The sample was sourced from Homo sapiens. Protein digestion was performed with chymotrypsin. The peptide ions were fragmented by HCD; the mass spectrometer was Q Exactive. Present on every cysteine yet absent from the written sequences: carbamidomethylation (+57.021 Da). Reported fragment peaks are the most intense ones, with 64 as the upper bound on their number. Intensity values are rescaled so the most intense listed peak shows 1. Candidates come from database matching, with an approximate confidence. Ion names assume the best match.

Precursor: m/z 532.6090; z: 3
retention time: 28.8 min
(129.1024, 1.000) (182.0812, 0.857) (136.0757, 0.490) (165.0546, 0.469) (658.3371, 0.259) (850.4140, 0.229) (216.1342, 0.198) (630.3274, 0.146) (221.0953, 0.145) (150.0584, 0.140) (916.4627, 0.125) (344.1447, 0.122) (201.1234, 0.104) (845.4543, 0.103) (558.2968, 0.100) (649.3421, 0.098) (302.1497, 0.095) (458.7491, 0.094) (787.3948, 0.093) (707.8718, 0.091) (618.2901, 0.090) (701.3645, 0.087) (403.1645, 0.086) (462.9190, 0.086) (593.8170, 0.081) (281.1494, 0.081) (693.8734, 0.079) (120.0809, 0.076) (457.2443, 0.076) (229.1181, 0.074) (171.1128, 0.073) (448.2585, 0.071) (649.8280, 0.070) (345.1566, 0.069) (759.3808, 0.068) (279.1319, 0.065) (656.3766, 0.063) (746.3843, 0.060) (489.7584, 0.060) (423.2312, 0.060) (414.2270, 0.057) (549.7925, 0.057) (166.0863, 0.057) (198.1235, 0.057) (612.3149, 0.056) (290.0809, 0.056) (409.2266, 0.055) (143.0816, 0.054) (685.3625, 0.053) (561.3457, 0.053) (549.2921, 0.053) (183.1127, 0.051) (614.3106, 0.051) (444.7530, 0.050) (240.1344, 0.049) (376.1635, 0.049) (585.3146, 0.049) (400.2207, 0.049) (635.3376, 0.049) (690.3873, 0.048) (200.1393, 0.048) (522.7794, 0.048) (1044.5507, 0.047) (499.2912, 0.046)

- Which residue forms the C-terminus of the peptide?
  Tyrosine (Y).

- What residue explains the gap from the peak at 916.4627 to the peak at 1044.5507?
  A gap of 128.0880 fits lysine (K), residue mass 128.0950.

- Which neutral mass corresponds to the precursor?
  1594.805 Da [(m/z − 1.00728) × 3].

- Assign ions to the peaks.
  y1 at 182.0812 | y2 at 281.1494 | b2 at 200.1393 | b6 at 656.3766 | b8 at 916.4627 | b9 at 1044.5507 | b9++ at 522.7794 | b10++ at 558.2968 | b11++ at 593.8170 | b12++ at 658.3371 | b13++ at 707.8718 | b2-NH3 at 183.1127 | b10-H2O++ at 549.2921 | b12-NH3++ at 649.8280 | int EKAA at 400.2207 | int NKDV at 457.2443 | immonium Y at 136.0757 | b10-H2O++ 13C at 549.7925

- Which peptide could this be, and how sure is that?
  - KANKDVMEKAAEVY | 99%

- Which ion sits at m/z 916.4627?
  m/z 916.4627 corresponds to b8, i.e. the first 8 residues (KANKDVME), charge 1+.